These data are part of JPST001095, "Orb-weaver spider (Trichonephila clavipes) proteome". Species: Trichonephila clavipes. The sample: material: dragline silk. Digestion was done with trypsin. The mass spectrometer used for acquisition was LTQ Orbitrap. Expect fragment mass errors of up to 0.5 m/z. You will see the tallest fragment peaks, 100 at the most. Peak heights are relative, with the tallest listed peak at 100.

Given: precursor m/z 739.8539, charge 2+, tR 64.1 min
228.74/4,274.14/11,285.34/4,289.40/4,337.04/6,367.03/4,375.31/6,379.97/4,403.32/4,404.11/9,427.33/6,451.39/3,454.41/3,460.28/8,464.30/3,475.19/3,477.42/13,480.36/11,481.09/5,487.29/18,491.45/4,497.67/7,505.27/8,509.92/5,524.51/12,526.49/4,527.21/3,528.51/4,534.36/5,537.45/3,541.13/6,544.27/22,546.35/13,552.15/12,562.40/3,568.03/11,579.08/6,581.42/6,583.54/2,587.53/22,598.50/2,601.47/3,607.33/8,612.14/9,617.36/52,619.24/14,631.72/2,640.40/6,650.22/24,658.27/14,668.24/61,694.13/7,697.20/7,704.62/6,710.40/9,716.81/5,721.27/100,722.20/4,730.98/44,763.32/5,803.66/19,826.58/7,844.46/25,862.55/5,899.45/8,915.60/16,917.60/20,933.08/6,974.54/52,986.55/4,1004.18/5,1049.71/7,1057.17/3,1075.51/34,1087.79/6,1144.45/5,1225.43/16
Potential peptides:
1. GGYGGLGGGSVAAADGGR, probability 0.99
PTMs: none | Formula: C60H95N21O23 | Theoretical neutral mass: 1477.6910 Da | Precursor mass error: +1.5 ppm | Backbone bonds with an ion: 10 of 17 | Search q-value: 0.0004 | From protein: Major ampullate spidroin 3C variant 1 (MaSp3C1, A0A8X7BMM6) | Residues: 1695-1712 | Taxon: Trichonephila clavipes
Ions assigned:
289.40 y3
404.11 y4
475.19 y5
477.42 a6
487.29 b6-18
505.27 b6
534.36 a7
544.27 b7-18
546.35 y6
562.40 b7
617.36 y7
619.24 b8
658.27 b9-18
730.98 precursor-18(2+)
763.32 b10
803.66 y9
844.46 b11-18
862.55 b11
899.45 y11-18
915.60 b12-18
917.60 y11
974.54 y12
986.55 b13-18
1075.51 b14